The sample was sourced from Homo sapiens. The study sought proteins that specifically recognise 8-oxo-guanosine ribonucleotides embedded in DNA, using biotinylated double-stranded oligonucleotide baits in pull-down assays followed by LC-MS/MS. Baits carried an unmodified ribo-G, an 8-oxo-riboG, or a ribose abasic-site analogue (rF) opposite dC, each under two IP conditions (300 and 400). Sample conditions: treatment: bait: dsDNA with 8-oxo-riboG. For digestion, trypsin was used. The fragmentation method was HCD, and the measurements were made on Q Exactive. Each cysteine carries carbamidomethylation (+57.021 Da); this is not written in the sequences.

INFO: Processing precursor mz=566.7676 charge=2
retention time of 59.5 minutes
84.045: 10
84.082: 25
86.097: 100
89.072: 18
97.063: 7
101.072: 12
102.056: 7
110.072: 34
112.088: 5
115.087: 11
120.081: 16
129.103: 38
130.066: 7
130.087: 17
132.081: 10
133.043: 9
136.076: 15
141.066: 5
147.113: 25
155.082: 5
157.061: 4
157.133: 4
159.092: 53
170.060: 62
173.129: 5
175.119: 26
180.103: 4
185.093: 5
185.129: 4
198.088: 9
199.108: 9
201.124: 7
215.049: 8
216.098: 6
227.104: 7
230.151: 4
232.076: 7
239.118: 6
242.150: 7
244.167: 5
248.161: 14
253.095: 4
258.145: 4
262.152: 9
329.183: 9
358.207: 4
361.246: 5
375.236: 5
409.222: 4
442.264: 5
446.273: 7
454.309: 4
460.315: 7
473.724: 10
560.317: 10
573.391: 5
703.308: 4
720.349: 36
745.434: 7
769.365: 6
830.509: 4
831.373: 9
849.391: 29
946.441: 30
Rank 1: WPECNALSR (99%)
Modifications: only the fixed ones
Chemical formula: C48H73N15O15S
Theoretical neutral mass: 1131.5131 Da
Mass error: +6.6 ppm
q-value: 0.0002
Protein match: N-alpha-acetyltransferase 25, NatB auxiliary subunit (NAA25, Q14CX7)
Position in protein: 245-253
Organism: Homo sapiens
Precursor neutral mass: 1131.521 Da
Annotation: 86.097 imm. L/I, 159.092 imm. W, 720.349 y6, 946.441 y8, 849.391 y7, 175.119 y1, 473.724 y8 2+, 84.045 imm. E-H2O, 560.317 y5, 831.373 y7-H2O, 133.043 imm. C(cam), 262.152 y2, 102.056 imm. E, 446.273 y4, 375.236 y3, 112.088 imm. R-NH3, 358.207 y3-NH3